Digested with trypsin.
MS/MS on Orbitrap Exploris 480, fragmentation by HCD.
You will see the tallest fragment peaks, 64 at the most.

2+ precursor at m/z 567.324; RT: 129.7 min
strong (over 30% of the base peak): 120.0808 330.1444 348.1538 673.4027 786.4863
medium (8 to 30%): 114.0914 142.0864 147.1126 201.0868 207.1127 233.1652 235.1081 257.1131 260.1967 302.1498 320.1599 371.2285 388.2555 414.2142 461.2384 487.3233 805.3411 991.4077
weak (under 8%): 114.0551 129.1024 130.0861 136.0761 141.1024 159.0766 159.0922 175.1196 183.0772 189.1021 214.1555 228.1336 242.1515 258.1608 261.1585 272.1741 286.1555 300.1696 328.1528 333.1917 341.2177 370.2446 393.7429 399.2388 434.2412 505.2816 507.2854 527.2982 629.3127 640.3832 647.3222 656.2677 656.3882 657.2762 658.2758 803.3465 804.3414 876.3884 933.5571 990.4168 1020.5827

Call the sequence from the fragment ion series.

A neutral mass of 1132.633 Da follows from the precursor at m/z 567.324 with charge 2+.

y series, reading in from the C-terminus, initial value water plus a proton (19.018):
y1 147.1126: +128.0948 = K
y2 260.1967: +113.0841 = L/I
y3 388.2555: +128.0588 = Q
y4 487.3233: +99.0678 = V
y5 673.4027: +186.0794 = W
y6 786.4863: +113.0836 = L/I
y7 933.5571: +147.0708 = F
y8 1020.5827: +87.0256 = S
Last y ion to whole peptide (MH+): 113.06 = A with the terminal +42.01

b series, read from the N-terminus, beginning at a proton (1.007):
b1 114.0551: +113.0478 = A with the terminal +42.01
b2 201.0868: +87.0317 = S
b3 348.1538: +147.0670 = F
b4 461.2384: +113.0846 = L/I
b5 647.3222: +186.0838 = W

Peptide matched to the spectrum: [Acetyl]-ASFIWVQLK, computed mass 1132.628 Da. The ladders do not distinguish L from I.

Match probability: 99%
Fragment ions:
b1	114.0551
imm. F	120.0808
y1-H2O	129.1024
y1-NH3	130.0861
y1	147.1126
imm. W	159.0922
b2-H2O	183.0772
b2	201.0868
int. SF-CO	207.1127
int. QL-CO	214.1555
int. VQ	228.1336
int. FI-CO	233.1652
int. SF	235.1081
int. QL	242.1515
int. WV-CO	258.1608
y2	260.1967
int. FI	261.1585
int. IW-CO	272.1741
int. WV	286.1555
int. IW	300.1696
a3	320.1599
b3-H2O	330.1444
int. VQL	341.2177
b3	348.1538
y3-H2O	370.2446
y3-NH3	371.2285
y3	388.2555
y6^2	393.7429
int. IWV	399.2388
int. WVQ	414.2142
b4	461.2384
y4	487.3233
int. IWVQ	527.2982
b5-H2O	629.3127
b5	647.3222
y5	673.4027
y6	786.4863
y7	933.5571
y8	1020.5827